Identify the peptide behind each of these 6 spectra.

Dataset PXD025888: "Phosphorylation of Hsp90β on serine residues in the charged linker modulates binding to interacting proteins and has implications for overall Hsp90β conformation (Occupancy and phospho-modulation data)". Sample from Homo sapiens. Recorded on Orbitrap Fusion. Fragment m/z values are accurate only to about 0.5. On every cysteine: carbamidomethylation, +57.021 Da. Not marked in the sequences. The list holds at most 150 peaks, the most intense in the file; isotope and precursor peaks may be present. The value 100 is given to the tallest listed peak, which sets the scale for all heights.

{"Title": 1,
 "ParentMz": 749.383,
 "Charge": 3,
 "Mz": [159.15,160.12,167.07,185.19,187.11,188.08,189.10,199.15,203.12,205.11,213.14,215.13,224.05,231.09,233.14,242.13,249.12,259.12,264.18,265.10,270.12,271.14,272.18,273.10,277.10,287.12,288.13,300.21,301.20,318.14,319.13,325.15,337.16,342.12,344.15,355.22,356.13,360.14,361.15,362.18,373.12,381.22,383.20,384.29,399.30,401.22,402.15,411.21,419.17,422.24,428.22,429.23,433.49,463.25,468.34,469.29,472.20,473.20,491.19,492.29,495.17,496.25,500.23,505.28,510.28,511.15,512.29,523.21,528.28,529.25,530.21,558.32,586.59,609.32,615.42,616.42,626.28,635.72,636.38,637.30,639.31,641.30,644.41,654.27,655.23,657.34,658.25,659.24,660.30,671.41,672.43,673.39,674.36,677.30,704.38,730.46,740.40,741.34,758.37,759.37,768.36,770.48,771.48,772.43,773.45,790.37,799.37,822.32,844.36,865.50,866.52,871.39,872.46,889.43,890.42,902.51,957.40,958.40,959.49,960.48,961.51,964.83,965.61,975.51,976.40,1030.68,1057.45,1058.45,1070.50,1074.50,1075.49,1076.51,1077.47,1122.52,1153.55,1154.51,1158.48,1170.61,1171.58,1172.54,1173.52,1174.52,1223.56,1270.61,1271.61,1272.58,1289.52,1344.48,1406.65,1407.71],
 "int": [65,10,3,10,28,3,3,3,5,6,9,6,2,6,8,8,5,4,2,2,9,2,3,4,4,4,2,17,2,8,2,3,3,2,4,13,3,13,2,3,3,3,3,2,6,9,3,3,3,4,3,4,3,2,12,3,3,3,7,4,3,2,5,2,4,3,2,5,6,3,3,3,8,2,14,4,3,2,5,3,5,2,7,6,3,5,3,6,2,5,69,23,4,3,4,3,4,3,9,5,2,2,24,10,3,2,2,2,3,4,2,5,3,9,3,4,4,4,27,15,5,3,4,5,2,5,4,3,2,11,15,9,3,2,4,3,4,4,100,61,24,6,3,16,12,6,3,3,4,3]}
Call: SVMTEEYK[Label:13C(6)15N(2)]VPDGMVGFIIGR[Label:13C(6)15N(4)] (99%)
Modifications: a heavy SILAC label on K8 and a heavy SILAC label on R20; Bond coverage: 16 of 19
Assigned peaks:
a2: 159.15
y1: 185.19
b2: 187.11
y2: 242.13
b3-H2O: 300.21
b3: 318.14
y3: 355.22
y3 13C: 356.13
b4-H2O: 401.22
b4-H2O 13C: 402.15
b4: 419.17
y4: 468.34
y4 13C: 469.29
b5-H2O: 530.21
y11++ or b10++: 586.59
y5: 615.42
y5 13C: 616.42
b6-H2O: 659.24
b6-H2O 13C: 660.30
y6: 672.43
y6 13C: 673.39
b6: 677.30
y7: 771.48
y7 13C: 772.43
b7-H2O: 822.32
y8: 902.51
b8-H2O: 958.40
y9: 959.49
y9 13C: 960.48
y10: 1074.50
b9: 1075.49
b9 13C: 1076.51
y11: 1171.58
y12: 1270.61
y12 13C: 1271.61

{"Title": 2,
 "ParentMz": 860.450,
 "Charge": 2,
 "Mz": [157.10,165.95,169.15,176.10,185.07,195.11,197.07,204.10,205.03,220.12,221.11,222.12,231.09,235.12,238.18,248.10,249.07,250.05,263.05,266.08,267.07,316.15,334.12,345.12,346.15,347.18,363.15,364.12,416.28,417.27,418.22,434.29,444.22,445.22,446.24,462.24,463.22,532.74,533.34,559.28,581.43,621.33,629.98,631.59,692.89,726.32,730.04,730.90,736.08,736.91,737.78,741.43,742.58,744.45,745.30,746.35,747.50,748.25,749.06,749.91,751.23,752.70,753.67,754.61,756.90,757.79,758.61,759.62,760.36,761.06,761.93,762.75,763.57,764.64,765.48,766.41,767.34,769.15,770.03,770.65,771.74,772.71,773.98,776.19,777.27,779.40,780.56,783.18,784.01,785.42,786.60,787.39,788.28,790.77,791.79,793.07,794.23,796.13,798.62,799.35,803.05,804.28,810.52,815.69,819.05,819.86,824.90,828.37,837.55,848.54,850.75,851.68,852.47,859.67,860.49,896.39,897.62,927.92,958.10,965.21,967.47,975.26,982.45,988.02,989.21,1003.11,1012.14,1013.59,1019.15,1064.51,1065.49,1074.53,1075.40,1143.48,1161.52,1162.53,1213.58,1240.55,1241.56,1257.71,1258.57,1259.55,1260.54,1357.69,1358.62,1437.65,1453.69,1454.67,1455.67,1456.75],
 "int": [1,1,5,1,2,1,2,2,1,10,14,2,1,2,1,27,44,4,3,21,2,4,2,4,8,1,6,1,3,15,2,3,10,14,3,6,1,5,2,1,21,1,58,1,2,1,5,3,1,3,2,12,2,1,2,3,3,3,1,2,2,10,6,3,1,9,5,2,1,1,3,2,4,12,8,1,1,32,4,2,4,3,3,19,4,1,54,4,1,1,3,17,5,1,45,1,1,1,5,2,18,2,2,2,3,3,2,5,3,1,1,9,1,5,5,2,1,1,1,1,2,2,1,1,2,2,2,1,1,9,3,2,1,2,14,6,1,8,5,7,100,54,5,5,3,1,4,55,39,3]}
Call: QHPVPPPAQNQNQVR[Label:13C(6)15N(4)] (99%)
Modifications: a heavy SILAC label on R15; Bond coverage: 6 of 14
Assigned peaks:
b2-H2O: 248.10
b2-NH3: 249.07
b2: 266.08
b3-H2O: 345.12
b3-NH3: 346.15
b3: 363.15
b3 13C: 364.12
b4-H2O: 444.22
b4-NH3: 445.22
b4-NH3 13C: 446.24
b4: 462.24
b4 13C: 463.22
y9++: 532.74
y10++: 581.43
y11++: 629.98
precursor-H2O++: 851.68
y8: 967.47
y9: 1064.51
y9 13C: 1065.49
y10: 1161.52
y10 13C: 1162.53
y11-H2O: 1240.55
y11: 1258.57
y11 13C: 1259.55
y12: 1357.69
y12 13C: 1358.62
y13: 1454.67
y13 13C: 1455.67

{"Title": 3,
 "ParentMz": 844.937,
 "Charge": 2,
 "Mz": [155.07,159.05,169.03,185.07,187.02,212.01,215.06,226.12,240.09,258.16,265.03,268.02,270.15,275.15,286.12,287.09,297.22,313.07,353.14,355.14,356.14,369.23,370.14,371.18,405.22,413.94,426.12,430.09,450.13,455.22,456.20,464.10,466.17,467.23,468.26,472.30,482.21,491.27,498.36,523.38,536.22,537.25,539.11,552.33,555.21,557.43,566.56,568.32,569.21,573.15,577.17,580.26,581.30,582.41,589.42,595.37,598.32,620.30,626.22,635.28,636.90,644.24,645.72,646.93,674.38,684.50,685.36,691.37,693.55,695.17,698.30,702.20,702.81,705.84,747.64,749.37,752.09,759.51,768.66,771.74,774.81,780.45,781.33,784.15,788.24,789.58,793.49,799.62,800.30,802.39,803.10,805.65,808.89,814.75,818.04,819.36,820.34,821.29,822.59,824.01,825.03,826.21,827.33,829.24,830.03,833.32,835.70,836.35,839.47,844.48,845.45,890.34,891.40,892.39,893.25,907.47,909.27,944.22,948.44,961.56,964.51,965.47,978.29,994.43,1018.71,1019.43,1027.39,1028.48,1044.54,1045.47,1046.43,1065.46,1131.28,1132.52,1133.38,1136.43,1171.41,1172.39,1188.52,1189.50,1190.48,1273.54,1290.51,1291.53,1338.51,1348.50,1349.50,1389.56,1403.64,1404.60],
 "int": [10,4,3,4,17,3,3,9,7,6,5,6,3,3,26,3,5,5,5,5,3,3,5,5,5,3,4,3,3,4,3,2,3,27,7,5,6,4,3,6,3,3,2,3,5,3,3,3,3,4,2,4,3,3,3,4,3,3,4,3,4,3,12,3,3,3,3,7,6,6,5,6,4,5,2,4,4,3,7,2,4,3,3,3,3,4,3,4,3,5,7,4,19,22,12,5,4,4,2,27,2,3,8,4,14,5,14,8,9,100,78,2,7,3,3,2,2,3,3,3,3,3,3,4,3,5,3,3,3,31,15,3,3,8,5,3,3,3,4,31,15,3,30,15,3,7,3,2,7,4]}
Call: EGVLTGSPEQK[Label:13C(6)15N(2)]EEAAK[Label:13C(6)15N(2)] (99%)
Modifications: a heavy SILAC label on K11 and a heavy SILAC label on K16; Bond coverage: 14 of 15
Assigned peaks:
y1: 155.07
a2: 159.05
b2-H2O: 169.03
b2: 187.02
y2: 226.12
a3: 258.16
b3-H2O: 268.02
b3: 286.12
y3: 297.22
a4: 371.18
y4: 426.12
b5-H2O: 482.21
y9++: 523.38
y5-H2O: 537.25
b6-H2O: 539.11
y5: 555.21
y11++: 595.37
b7-H2O: 626.22
b7: 644.24
y12++: 645.72
y6: 691.37
y7-NH3: 802.39
y7: 819.36
y7 13C: 820.34
precursor-H2O++: 835.70
y8: 948.44
y9-NH3: 1028.48
y9: 1045.47
y9 13C: 1046.43
y10: 1132.52
y10 13C: 1133.38
y11: 1189.50
y11 13C: 1190.48
y12-NH3: 1273.54
y12: 1290.51
y12 13C: 1291.53
y13: 1403.64
y13 13C: 1404.60

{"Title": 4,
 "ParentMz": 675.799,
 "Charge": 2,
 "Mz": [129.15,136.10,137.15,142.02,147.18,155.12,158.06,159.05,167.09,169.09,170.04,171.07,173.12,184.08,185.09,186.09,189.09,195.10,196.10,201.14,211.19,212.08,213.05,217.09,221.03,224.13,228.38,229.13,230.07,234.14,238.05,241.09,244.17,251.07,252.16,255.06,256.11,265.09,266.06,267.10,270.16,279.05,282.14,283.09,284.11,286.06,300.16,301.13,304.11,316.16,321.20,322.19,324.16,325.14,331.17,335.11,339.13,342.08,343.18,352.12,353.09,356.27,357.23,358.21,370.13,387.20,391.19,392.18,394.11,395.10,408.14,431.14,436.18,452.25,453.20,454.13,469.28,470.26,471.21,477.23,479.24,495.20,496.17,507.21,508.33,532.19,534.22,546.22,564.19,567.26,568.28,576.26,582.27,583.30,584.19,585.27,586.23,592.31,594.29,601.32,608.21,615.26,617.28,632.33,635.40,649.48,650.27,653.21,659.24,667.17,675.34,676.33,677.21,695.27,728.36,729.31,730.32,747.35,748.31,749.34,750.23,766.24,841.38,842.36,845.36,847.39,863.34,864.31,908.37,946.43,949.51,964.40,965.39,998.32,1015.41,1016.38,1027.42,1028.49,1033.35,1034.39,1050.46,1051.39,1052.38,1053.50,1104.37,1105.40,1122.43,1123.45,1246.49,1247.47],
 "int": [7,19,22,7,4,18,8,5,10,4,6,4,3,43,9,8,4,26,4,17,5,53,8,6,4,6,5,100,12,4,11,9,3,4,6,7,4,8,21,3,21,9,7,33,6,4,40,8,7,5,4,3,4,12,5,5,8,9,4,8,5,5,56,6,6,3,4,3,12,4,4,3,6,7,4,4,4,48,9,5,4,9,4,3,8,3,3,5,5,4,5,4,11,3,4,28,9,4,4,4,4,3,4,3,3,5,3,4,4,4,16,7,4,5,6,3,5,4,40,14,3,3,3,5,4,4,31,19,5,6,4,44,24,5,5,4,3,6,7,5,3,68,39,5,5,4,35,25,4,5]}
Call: NNASTDYDLSDK[Label:13C(6)15N(2)] (99%)
Modifications: a heavy SILAC label on K12; Bond coverage: 10 of 11
Assigned peaks:
imm. Y: 136.10
y1-H2O: 137.15
y1: 155.12
a2: 201.14
b2-NH3: 212.08
b2: 229.13
y2-H2O: 252.16
y2: 270.16
b3-H2O: 282.14
b3-NH3: 283.09
b3: 300.16
y3-H2O: 339.13
y3: 357.23
y3 13C: 358.21
b4-NH3: 370.13
b4: 387.20
y4-H2O: 452.25
y4: 470.26
y5-H2O: 567.26
y5-NH3: 568.28
y5: 585.27
y6-H2O: 730.32
y6: 748.31
y6 13C: 749.34
b7: 766.24
y7-H2O: 845.36
y7: 863.34
y8-H2O: 946.43
y8: 964.40
y8 13C: 965.39
y9: 1051.39
y9 13C: 1052.38
y10: 1122.43
y10 13C: 1123.45

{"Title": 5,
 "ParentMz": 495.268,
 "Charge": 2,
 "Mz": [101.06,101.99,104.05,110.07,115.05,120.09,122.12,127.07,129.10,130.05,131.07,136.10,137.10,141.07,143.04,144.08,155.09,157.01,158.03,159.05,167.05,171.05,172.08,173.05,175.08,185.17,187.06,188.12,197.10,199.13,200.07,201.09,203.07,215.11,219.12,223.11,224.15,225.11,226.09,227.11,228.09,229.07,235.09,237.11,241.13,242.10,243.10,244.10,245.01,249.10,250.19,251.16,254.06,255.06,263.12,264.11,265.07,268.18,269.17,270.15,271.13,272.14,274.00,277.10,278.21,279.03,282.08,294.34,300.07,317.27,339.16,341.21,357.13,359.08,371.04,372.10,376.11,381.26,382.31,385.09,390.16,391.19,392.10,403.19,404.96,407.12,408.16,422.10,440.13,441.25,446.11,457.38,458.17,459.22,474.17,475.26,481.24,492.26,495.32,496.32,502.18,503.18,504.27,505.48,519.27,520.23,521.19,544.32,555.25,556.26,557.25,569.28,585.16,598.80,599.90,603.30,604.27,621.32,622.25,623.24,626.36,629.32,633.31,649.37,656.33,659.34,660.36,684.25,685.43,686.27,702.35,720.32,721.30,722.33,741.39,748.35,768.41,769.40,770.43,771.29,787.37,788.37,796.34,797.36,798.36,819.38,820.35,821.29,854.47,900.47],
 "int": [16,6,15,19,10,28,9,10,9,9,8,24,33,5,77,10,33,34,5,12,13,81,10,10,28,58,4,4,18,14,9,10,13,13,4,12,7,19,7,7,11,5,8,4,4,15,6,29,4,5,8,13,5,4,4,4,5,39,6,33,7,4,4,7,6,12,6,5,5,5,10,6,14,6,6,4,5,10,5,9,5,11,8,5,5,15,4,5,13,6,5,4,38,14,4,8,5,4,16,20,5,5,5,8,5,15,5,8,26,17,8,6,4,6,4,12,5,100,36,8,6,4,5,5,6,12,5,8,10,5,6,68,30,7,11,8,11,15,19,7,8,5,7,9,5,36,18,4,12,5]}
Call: GIVVYTGDR[Label:13C(6)15N(4)] (99%)
Modifications: a heavy SILAC label on R9; Bond coverage: 7 of 8
Assigned peaks:
imm. Y: 136.10
a2: 143.04
y1-H2O: 167.05
b2: 171.05
y1: 185.17
a3: 242.10
b3: 270.15
y2-H2O: 282.08
y2: 300.07
y3-H2O: 339.16
y3: 357.13
y4: 458.17
y4 13C: 459.22
y5: 621.32
y5 13C: 622.25
b6: 633.31
y6-H2O: 702.35
y6: 720.32
y6 13C: 721.30
b8-H2O: 787.37
b8-H2O 13C: 788.37
y7: 819.38
y7 13C: 820.35

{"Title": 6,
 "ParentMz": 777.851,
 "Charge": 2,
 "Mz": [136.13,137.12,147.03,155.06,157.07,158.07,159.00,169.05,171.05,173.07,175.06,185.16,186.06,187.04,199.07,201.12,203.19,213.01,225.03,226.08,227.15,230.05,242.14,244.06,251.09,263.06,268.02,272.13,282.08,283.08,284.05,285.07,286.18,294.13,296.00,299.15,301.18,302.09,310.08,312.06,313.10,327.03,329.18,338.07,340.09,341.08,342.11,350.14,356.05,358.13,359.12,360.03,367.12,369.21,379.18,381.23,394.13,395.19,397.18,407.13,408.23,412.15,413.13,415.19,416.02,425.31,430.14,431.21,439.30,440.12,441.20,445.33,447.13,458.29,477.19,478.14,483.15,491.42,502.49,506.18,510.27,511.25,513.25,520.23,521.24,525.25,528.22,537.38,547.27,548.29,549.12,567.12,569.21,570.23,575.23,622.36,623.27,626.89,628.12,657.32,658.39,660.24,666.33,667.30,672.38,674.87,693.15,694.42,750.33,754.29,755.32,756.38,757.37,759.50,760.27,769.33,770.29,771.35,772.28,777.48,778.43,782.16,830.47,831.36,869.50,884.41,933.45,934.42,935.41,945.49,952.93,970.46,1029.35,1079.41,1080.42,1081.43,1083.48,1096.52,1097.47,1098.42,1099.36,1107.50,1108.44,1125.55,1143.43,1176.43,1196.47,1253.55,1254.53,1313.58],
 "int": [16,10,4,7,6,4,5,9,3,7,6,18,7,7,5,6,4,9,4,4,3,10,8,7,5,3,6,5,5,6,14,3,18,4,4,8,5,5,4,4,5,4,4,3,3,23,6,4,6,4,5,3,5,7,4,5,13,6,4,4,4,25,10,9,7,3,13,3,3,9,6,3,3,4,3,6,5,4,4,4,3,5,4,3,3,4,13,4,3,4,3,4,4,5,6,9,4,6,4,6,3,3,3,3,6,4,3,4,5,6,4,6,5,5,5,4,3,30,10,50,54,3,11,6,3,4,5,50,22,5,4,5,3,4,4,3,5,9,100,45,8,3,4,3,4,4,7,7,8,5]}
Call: EGDGVYYNELETR[Label:13C(6)15N(4)] (99%)
Modifications: a heavy SILAC label on R13; Bond coverage: 11 of 12
Assigned peaks:
imm. Y: 136.13
a2: 159.00
b2-H2O: 169.05
y1: 185.16
b2: 187.04
b3-H2O: 284.05
y2: 286.18
b4-H2O: 341.08
b4: 359.12
y3-H2O: 397.18
y3: 415.19
a5: 430.14
b5-H2O: 440.12
y4-H2O: 510.27
y4-NH3: 511.25
y4: 528.22
y5: 657.32
y5 13C: 658.39
y6-NH3: 754.29
y6: 771.35
y6 13C: 772.28
y7: 934.42
y7 13C: 935.41
y8-NH3: 1080.42
y8-NH3 13C: 1081.43
y8: 1097.47
y8 13C: 1098.42
y9: 1196.47
y10: 1253.55